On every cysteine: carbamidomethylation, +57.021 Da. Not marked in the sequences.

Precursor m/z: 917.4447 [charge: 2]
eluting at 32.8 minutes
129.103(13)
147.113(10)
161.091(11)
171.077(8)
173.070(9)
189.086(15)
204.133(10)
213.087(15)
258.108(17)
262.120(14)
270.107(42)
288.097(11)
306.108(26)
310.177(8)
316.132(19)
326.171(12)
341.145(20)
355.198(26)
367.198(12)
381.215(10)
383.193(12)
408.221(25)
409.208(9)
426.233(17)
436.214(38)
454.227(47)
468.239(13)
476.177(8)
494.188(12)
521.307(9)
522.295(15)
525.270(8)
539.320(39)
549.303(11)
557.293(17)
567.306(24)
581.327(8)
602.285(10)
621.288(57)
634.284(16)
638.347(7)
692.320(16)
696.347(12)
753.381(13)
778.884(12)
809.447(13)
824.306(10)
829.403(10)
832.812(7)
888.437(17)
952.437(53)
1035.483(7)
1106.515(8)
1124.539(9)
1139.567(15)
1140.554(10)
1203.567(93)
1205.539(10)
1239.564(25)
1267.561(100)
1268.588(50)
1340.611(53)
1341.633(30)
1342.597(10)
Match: LAGPDIPAM[Oxidation]PYAPTM[Oxidation]EK
Confidence in the match: 90%
Monoisotopic mass: 1832.8689 Da
Error: +3.3 ppm
Intensity explained: 51%
Backbone bonds with an ion: 6 of 16
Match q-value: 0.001
From protein: 2-oxoisovalerate dehydrogenase subunit beta (bfmBAB, P37941)
Location: 292-308
Residues the ladder does not order: L1-D5, P7-M9, P10-Y11, P13-E16
Fragment ions: 129.103 y1-H2O+ | 147.113 y1+ | 270.107 int. GPD | 316.132 int. PAM[Oxidation] | 326.171 int. PDI | 341.145 int. AGPD | 383.193 int. GPDI | 426.233 a5+ | 436.214 b5-H2O+ | 454.227 b5+ | 549.303 b6-H2O+ | 557.293 y5-CH4SO+ | 567.306 b6+ | 602.285 y11-CH4SO++ | 621.288 y5+ | 634.284 y11++ | 692.320 y6+ | 888.437 y8-CH4SO+ | 952.437 y8+ | 1106.515 y10-CH4SO+ | 1124.539 b11-H2O+ | 1203.567 y11-CH4SO+ | 1267.561 y11+

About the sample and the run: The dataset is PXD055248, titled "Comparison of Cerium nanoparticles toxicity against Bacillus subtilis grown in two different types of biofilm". Species: Bacillus subtilis. The peptides result from digestion with trypsin. Instrument for these spectra: Q Exactive.